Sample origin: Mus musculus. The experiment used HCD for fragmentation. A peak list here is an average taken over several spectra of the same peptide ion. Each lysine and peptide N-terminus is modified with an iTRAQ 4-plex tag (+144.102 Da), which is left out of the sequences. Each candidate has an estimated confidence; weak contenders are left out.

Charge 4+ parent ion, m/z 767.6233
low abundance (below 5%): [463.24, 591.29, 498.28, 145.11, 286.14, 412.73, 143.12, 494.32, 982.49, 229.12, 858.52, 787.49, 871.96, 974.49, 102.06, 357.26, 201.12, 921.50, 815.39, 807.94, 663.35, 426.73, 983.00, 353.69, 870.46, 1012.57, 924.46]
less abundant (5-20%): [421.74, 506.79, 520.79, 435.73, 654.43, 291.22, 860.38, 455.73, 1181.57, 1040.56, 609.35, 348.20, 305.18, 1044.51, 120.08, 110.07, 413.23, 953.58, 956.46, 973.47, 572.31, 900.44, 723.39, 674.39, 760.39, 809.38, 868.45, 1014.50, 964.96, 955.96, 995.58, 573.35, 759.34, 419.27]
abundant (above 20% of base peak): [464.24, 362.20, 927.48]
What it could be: {"VIHDNFGIVEGHMT[Phospho]TVHAITAT[Phospho]QK": 0.40, "VIHDNFGIVEGHMTT[Phospho]VHAITAT[Phospho]QK": 0.40, "VIHDNFGIVEGHMT[Phospho]TVHAIT[Phospho]ATQK": 0.10, "VIHDNFGIVEGHMTT[Phospho]VHAIT[Phospho]ATQK": 0.10}
Positional isomers that this scan does not fully resolve.
Assigned peaks, assuming the first:
102.06: imm E
110.07: imm H
120.08: imm F
145.11: intact tag
201.12: internal TV
229.12: internal VE
286.14: internal VEG
291.22: y1
305.18: b4++
353.69: b5-NH3++
357.26: b2
362.20: b5++
419.27: y2
426.73: b6-H2O++
435.73: b6++
455.73: b7-NH3++
464.24: b7++
494.32: b3
520.79: b8++
573.35: y4-H3PO4
609.35: b4
663.35: b11++
674.39: y5-H3PO4
723.39: b5
858.52: y7-H3PO4
870.46: b6
927.48: b7
995.58: y8-H3PO4
1012.57: a8
1040.56: b8